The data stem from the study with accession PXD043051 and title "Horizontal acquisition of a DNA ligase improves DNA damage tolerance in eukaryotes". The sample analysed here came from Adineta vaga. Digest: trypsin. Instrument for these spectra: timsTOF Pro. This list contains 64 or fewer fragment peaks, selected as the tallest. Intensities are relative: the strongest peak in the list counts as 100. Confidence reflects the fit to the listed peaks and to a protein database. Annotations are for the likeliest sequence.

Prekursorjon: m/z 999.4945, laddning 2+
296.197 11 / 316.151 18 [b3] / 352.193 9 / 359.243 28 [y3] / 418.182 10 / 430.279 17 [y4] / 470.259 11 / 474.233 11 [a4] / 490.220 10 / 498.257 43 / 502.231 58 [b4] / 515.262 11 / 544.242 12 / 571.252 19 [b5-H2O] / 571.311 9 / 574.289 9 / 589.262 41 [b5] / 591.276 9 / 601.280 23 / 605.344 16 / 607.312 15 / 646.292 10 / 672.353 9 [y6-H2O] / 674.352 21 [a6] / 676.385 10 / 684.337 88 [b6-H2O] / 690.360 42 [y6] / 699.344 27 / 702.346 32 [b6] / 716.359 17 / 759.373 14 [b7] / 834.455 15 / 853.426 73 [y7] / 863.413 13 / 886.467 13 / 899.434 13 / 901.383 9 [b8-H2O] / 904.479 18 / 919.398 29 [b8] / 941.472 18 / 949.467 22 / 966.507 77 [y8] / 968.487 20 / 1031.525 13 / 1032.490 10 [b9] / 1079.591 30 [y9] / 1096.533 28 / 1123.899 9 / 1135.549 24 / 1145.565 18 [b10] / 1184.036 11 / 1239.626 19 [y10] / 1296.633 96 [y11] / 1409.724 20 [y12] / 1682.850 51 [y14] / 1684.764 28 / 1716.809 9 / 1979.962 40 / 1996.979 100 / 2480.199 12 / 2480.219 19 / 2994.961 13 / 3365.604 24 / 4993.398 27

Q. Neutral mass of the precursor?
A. Taking the proton mass 1.00728 off the m/z and then multiplying by 2 gives 1996.974 Da.

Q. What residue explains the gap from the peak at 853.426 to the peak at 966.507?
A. The separation is 113.081, consistent with leucine or isoleucine (L/I) at residue mass 113.084.

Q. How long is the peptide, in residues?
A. A total of 17 residues.

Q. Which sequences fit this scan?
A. SDIWSLGC[Carbamidomethyl]ILYEMAALR (prob. 99%)

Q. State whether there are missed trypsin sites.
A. Missed cleavages: none.

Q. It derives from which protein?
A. Ubiquitin-conjugating enzyme E2 J2 (XAT740_LOCUS15117, A0A814JK76, Adineta ricciae), residues 530 to 546; number of other genes with the same peptide: 14.

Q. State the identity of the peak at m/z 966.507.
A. m/z 966.507 is due to y8, that is, the last 8 residues (LYEMAALR), charge 1+.

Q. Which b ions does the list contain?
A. b3, b4, b5, b6, b7, b8, b9 and b10.